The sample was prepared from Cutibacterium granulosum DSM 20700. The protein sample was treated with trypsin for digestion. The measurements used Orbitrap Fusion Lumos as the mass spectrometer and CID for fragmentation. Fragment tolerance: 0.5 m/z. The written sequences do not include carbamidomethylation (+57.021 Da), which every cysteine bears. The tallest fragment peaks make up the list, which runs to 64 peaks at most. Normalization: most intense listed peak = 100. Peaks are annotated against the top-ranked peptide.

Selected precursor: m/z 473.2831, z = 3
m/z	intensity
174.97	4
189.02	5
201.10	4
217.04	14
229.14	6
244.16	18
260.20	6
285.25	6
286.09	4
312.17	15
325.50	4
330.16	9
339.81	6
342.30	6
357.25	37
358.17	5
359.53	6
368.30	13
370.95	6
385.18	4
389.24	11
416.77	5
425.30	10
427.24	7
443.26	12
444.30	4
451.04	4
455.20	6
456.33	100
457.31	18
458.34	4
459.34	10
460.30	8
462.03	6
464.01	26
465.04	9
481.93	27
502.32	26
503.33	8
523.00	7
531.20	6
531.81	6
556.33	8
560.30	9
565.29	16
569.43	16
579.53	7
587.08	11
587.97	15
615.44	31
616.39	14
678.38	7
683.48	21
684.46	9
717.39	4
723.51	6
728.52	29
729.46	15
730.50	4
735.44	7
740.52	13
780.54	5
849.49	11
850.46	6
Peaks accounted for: y2+ = 244.16; y3+ = 357.25; y4+ = 456.33; y5+ = 569.43; y5++ = 285.25; y6+ = 683.48; y6++ = 342.30; y7+ = 740.52; y7++ = 370.95; y8++ = 427.24; b4+ = 565.29; b5+ = 678.38; b6+ = 735.44; b6++ = 368.30; b7+ = 849.49; b7++ = 425.30; b8++ = 481.93; b10++ = 587.97; b6-H2O+ = 717.39; y3+ M+1 = 358.17; y4+ M+1 = 457.31; y6+ M+1 = 684.46; b7+ M+1 = 850.46
Plausible peptides:
* WHLQIGNIVIPK (very strong)
Modified residues: none; Chemical formula: C68H108N18O15; Monoisotopic mass: 1416.8242 Da; Intensity explained: 50%; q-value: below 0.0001; Observed mass: 1416.827 Da; Order taken from the database: W1-Q4, P11-K12